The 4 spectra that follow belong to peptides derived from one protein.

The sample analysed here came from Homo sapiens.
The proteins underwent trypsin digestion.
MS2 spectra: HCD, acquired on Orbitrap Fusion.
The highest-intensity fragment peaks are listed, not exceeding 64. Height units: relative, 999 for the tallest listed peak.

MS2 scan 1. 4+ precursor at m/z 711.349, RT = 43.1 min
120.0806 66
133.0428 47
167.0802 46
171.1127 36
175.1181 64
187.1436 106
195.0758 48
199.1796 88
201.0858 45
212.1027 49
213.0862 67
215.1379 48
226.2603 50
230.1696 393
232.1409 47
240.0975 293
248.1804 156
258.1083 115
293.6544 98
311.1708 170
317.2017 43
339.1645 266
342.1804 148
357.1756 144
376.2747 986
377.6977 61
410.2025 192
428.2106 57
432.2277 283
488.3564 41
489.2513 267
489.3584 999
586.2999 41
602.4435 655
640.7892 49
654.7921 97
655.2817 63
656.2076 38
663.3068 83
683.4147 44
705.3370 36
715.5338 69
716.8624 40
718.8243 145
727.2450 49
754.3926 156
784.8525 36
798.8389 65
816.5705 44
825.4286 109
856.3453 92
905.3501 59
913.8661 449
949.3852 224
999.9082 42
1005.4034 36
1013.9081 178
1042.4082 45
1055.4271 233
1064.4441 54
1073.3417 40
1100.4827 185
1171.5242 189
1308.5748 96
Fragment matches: [(133.0428, "immonium C(cam)"), (187.1436, "int TI-28"), (201.0858, "int AE"), (215.1379, "int TI"), (230.1696, "intact tag"), (317.2017, "b1"), (376.2747, "y1"), (432.2277, "b2"), (489.2513, "b3"), (489.3584, "y2"), (586.2999, "b4"), (602.4435, "y3"), (654.7921, "b11^2+"), (715.5338, "y4"), (718.8243, "b12^2+"), (754.3926, "b6"), (798.8389, "b13^2+"), (816.5705, "y5"), (825.4286, "b7"), (856.3453, "b14^2+"), (905.3501, "b15-17^2+"), (913.8661, "b15^2+"), (949.3852, "b16^2+"), (1013.9081, "b17^2+"), (1055.4271, "b18-18^2+"), (1100.4827, "b9"), (1171.5242, "b10"), (1308.5748, "b11")]
Best match: (+229.16)-SDGPPAAC(+57.02)DAHQC(+57.02)DDAETILLK(+229.16)
Certainty: 0.99

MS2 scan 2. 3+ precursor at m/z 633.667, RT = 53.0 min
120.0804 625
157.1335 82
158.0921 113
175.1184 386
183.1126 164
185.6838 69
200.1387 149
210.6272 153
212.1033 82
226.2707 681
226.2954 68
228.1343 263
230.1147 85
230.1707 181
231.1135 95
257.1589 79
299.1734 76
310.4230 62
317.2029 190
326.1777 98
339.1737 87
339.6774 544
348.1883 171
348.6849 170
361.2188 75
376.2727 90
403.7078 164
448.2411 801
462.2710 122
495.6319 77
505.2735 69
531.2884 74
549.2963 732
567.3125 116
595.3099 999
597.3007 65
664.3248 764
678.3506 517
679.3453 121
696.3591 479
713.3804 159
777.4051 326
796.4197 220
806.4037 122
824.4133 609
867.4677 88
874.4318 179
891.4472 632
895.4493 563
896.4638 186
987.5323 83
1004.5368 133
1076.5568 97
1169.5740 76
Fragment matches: [(120.0804, "immonium F"), (158.0921, "y1-17"), (175.1184, "y1"), (200.1387, "int LN-28"), (212.1033, "int TQ-18"), (228.1343, "int LN"), (230.1147, "int TQ"), (230.1707, "intact tag"), (257.1589, "y2-17"), (317.2029, "b1"), (361.2188, "y3"), (448.2411, "b2"), (462.2710, "y4"), (531.2884, "y5-18"), (549.2963, "y5"), (567.3125, "a3"), (595.3099, "b3"), (664.3248, "y6"), (678.3506, "b4-18"), (696.3591, "b4"), (777.4051, "y7"), (796.4197, "a5"), (806.4037, "b5-18"), (824.4133, "b5"), (874.4318, "y8-17"), (891.4472, "y8"), (895.4493, "b6"), (1004.5368, "y9")]
Best match: (+229.16)-SMFTQALNLDSTSVR
Certainty: 0.99

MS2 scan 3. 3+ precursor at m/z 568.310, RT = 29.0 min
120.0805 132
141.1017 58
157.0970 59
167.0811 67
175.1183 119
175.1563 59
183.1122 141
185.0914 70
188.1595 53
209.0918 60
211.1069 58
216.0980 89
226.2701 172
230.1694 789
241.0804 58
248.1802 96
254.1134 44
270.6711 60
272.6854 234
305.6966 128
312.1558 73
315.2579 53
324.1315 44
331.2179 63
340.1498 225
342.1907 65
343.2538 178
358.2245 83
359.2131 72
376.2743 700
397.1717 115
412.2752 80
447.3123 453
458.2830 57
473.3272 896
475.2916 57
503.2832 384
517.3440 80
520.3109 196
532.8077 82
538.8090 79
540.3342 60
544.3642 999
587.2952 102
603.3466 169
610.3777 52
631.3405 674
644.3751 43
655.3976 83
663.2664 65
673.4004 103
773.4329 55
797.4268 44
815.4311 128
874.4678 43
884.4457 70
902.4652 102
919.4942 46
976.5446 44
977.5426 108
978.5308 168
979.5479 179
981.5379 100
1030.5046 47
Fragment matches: [(157.0970, "int PS-28"), (167.0811, "int PS-18"), (185.0914, "int PS"), (216.0980, "int SQ"), (230.1694, "intact tag"), (272.6854, "y3^2+"), (315.2579, "a1"), (343.2538, "b1"), (376.2743, "y1"), (447.3123, "y2"), (475.2916, "a2"), (503.2832, "b2"), (544.3642, "y3"), (603.3466, "a3"), (631.3405, "b3"), (655.3976, "y4-18"), (673.4004, "y4"), (815.4311, "b5"), (874.4678, "a6"), (884.4457, "b6-18"), (902.4652, "b6"), (1030.5046, "b7")]
Best match: (+229.16)-LC(+57.02)QPSSQEPAK(+229.16)
Certainty: 0.99

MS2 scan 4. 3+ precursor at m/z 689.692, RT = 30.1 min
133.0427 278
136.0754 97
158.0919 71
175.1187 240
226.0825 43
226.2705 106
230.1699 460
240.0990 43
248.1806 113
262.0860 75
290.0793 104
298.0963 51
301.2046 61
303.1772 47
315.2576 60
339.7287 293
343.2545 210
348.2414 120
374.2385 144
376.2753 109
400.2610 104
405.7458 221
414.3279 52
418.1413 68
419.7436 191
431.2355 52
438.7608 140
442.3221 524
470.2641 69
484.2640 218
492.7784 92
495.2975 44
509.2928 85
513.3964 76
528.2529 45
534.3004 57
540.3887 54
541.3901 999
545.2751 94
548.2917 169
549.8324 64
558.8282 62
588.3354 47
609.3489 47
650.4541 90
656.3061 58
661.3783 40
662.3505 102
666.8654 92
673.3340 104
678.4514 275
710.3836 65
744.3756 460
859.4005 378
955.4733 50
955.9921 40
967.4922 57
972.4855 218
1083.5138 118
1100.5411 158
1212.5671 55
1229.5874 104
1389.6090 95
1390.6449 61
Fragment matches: [(133.0427, "immonium C(cam)"), (158.0919, "y1-17"), (175.1187, "y1"), (230.1699, "intact tag"), (262.0860, "int C(+57.02)E-28"), (290.0793, "int C(+57.02)E"), (298.0963, "int HC(+57.02)"), (303.1772, "y2"), (315.2576, "a1"), (339.7287, "b4^2+"), (343.2545, "b1"), (414.3279, "a2"), (418.1413, "int C(+57.02)EQ"), (419.7436, "b5^2+"), (431.2355, "y3"), (442.3221, "b2"), (484.2640, "b6^2+"), (513.3964, "a3"), (528.2529, "y4-17"), (541.3901, "b3"), (545.2751, "y4"), (548.2917, "b7^2+"), (650.4541, "a4"), (656.3061, "y5-17"), (662.3505, "b9^2+"), (673.3340, "y5"), (678.4514, "b4"), (744.3756, "y6"), (859.4005, "y7"), (972.4855, "y8"), (1083.5138, "y9-17"), (1100.5411, "y9"), (1212.5671, "y10-17"), (1229.5874, "y10"), (1389.6090, "y11")]
Best match: (+229.16)-LVVHC(+57.02)EQLDAQNQQR
Certainty: 0.99

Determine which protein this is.
Nucleolar pre-ribosomal-associated protein 1 (URB1, O60287).